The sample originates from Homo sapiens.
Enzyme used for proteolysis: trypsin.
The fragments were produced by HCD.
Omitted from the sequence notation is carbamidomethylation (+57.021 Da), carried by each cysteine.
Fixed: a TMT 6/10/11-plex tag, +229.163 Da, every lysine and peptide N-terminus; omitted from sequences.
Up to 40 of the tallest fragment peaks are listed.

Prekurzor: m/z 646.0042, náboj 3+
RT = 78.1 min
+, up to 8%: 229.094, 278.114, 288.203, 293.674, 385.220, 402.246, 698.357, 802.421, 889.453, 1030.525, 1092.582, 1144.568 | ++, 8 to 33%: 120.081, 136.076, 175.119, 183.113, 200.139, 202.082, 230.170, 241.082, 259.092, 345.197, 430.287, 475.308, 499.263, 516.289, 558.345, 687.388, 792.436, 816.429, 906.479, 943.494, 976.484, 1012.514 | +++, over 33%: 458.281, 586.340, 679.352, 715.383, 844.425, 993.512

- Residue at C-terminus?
  R (arginine).

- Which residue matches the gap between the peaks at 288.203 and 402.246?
  The gap amounts to 114.043; the matching residue is asparagine (N) at residue mass 114.043.

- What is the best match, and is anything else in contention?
  DLQEEVSNLYNNIR - confident, 99%

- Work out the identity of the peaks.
  136.076 = Imm-Y | 175.119 = y1 | 202.082 = int(SN) | 229.094 = int(NN) | 230.170 = tag ion | 241.082 = int(EE-H2O) | 259.092 = int(EE) | 278.114 = int(YN) | 288.203 = y2 | 345.197 = b1 | 385.220 = y3-NH3 | 402.246 = y3 | 430.287 = a2 | 458.281 = b2 | 499.263 = y4-NH3 | 516.289 = y4 | 558.345 = a3 | 586.340 = b3 | 679.352 = y5 | 687.388 = a4 | 698.357 = b4-NH3 | 715.383 = b4 | 792.436 = y6 | 816.429 = a5 | 844.425 = b5 | 889.453 = y7-NH3 | 906.479 = y7 | 943.494 = b6 | 976.484 = y8-NH3 | 993.512 = y8 | 1012.514 = b7-H2O | 1030.525 = b7 | 1092.582 = y9 | 1144.568 = b8